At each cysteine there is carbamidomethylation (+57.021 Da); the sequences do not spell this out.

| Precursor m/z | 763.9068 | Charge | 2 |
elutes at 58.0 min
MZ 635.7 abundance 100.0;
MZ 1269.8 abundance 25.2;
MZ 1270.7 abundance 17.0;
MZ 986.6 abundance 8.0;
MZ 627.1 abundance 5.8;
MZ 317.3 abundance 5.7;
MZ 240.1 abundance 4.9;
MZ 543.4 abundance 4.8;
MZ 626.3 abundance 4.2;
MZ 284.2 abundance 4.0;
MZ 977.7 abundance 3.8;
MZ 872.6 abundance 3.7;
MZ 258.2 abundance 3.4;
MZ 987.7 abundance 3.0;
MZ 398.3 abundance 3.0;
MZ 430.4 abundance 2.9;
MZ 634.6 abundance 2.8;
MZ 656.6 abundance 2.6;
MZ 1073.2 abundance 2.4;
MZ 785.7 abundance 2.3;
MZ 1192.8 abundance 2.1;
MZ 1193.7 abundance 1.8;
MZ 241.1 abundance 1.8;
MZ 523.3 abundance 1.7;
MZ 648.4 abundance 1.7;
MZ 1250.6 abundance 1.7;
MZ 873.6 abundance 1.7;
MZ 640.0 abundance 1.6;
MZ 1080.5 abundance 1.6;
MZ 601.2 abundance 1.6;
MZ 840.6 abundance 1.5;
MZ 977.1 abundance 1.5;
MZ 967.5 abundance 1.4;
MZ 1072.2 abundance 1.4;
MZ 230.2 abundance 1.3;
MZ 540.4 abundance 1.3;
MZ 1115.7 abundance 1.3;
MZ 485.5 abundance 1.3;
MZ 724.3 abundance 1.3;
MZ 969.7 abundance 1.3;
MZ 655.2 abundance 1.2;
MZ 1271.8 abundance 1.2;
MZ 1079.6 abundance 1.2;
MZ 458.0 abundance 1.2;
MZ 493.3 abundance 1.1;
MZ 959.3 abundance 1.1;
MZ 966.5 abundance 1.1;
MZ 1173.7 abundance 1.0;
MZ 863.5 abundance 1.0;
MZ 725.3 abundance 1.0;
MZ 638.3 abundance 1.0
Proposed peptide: QEPGENSEILLGLK, 0.99
Modifications: none | Monoisotopic mass: 1525.7988 Da | Matched intensity: 74% | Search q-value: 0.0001 | From protein: Epididymal secretory glutathione peroxidase (GPX5, O18994) | Position in protein: 105-118 | Organism: Sus scrofa | Neutral mass: 1525.799 Da | Order not fixed by the main ion series: Q1-E2, P3-E5, G12-K14
Fragment assignments: 635.7 y12(2+) | 1269.8 y12 | 1270.7 y12+i | 986.6 y9 | 317.3 y3 | 240.1 b2-18 | 543.4 y5 | 872.6 y8 | 258.2 b2 | 987.7 y9+i | 430.4 y4 | 656.6 y6 | 785.7 y7 | 1192.8 b11-18 | 873.6 y8+i

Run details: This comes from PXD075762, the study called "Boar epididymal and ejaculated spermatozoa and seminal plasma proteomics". Taxon: Sus scrofa domesticus. Conditions of this sample: strain: Pietrain; material: epididymal spermatozoa; health: mature fertile; fraction: gel band 14; extract: SDS extraction, SDS-PAGE in-gel tryptic digest. Proteins were proteolysed with trypsin. Acquisition: CID on LTQ Orbitrap Velos. Fragment m/z values are accurate only to about 0.5.